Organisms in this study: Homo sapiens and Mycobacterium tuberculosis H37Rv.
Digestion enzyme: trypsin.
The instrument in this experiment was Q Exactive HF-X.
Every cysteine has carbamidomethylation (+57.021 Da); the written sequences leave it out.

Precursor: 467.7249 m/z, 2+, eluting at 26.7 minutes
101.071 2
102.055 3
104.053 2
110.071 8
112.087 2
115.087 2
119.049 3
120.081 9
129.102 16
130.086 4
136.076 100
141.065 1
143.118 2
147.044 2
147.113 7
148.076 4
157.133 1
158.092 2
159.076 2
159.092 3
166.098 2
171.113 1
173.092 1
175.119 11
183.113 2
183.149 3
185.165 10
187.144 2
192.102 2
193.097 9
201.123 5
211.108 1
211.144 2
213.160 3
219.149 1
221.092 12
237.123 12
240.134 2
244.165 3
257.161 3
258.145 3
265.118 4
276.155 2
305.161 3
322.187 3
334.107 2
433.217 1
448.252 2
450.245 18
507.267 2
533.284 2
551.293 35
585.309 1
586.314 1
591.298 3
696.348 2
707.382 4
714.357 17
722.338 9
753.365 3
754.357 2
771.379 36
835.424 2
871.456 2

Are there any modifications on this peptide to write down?
None.

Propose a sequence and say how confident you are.
YGYTGAFR
Estimated confidence: very high
Runners-up: none found

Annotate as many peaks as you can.
| m/z | ion |
|---|---|
| 175.119 | y1 |
| 322.187 | y2 |
| 450.245 | y4 |
| 551.293 | y5 |
| 714.357 | y6 |
| 771.379 | y7 |
| 221.092 | b2 |
| 158.092 | y1-NH3 |
| 305.161 | y2-NH3 |
| 433.217 | y4-NH3 |
| 533.284 | y5-H2O |
| 696.348 | y6-H2O |
| 753.365 | y7-H2O |
| 754.357 | y7-NH3 |
| 193.097 | a2 |
| 141.065 | int. TG-H2O |
| 159.076 | int. TG |
| 237.123 | int. YT-CO |
| 265.118 | int. YT |
| 112.087 | immonium R-NH3 |
| 120.081 | immonium F |
| 136.076 | immonium Y |

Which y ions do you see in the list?
y1, y2, y4, y5, y6 and y7.